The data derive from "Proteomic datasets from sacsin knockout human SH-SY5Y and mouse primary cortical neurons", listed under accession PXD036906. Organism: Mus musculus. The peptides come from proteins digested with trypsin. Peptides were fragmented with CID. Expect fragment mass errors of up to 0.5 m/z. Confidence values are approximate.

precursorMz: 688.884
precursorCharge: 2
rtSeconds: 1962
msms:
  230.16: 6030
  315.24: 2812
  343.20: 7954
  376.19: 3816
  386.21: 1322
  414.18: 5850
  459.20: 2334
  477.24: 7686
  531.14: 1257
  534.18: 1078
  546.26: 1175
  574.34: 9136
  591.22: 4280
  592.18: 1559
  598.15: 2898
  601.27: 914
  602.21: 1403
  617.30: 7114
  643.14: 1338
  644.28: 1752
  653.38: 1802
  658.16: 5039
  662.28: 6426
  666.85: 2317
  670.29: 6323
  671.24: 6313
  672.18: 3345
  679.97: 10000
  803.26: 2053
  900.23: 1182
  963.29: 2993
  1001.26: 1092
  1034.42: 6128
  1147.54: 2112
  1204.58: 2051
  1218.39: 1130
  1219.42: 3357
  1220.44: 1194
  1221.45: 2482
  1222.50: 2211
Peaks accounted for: y1 = 376.19; y2 = 477.24; y3 = 591.22; y5 = 803.26; y6 = 963.29; y7 = 1034.42; b1 = 343.20; b2 = 414.18; b3 = 574.34; b6 = 900.23; y2-H2O = 459.20; a1 = 315.24; a2 = 386.21; a3 = 546.26; precursor-H2O 2+ = 679.97; y3 M+1 = 592.18
Candidate peptides:
#1 [TMT6plex]-LAC[Carbamidomethyl]DPNTK[TMT6plex]	0.98
Modifications: a TMT 6/10/11-plex tag on the N-terminus, carbamidomethylation on C3 and a TMT 6/10/11-plex tag on K8; Molecular formula: C53[13C]8H103N13[15N]2O18S; Share of listed intensity explained: 50%; Bond coverage: 6 of 7; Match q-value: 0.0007; Neutral mass: 1375.753 Da